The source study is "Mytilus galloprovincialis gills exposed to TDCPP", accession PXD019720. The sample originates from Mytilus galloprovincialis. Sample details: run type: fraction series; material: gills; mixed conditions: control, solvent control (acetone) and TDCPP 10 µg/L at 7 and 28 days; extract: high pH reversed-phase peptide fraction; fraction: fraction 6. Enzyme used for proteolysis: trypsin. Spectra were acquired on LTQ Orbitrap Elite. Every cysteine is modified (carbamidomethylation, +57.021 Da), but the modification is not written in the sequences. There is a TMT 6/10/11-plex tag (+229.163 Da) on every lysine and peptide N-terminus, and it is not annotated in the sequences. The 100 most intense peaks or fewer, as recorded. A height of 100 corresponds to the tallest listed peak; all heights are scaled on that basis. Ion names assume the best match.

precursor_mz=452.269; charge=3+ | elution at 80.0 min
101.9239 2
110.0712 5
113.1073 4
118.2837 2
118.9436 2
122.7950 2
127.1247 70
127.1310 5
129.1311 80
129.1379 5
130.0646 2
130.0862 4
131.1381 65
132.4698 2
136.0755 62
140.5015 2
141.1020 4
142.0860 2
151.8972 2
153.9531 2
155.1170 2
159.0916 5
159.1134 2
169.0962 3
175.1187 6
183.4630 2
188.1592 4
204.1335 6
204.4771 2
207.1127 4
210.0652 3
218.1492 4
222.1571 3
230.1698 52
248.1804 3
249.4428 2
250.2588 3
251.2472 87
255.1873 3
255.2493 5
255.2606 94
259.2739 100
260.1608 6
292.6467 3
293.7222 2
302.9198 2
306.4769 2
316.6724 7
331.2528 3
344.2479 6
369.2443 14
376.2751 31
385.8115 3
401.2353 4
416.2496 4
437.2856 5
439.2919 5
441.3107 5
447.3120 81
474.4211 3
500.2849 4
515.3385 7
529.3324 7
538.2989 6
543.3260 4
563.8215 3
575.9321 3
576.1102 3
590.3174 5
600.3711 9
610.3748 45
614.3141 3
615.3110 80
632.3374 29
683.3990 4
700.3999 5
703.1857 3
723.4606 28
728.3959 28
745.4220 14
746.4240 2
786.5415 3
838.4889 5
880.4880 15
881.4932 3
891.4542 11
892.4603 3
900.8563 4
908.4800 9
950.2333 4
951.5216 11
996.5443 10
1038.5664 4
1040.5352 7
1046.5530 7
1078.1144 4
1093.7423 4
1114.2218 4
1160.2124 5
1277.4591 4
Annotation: [(376.2751, "y1 +K"), (447.3120, "y2 +A"), (610.3748, "y3 +Y"), (723.4606, "y4 +L"), (838.4889, "y5 +D"), (632.3374, "b3 +RMD"), (316.6724, "b3 2+"), (745.4220, "b4 +L"), (908.4800, "b5 +Y"), (951.5216, "y6-H2O"), (500.2849, "b2-NH3"), (615.3110, "b3-NH3"), (728.3959, "b4-NH3"), (891.4542, "b5-NH3"), (880.4880, "a5"), (136.0755, "imm Y"), (230.1698, "whole tag"), (127.1247, "reporter"), (127.1310, "reporter"), (129.1311, "reporter"), (129.1379, "reporter"), (131.1381, "reporter"), (746.4240, "b4 isotope"), (881.4932, "a5 isotope"), (892.4603, "b5-NH3 isotope")]
Possible peptides:
* RMDLYAK [98%]
Mods: only the fixed ones; Theoretical neutral mass: 1353.7844 Da; Bonds covered: 5 of 6; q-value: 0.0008; Measured neutral mass: 1353.785 Da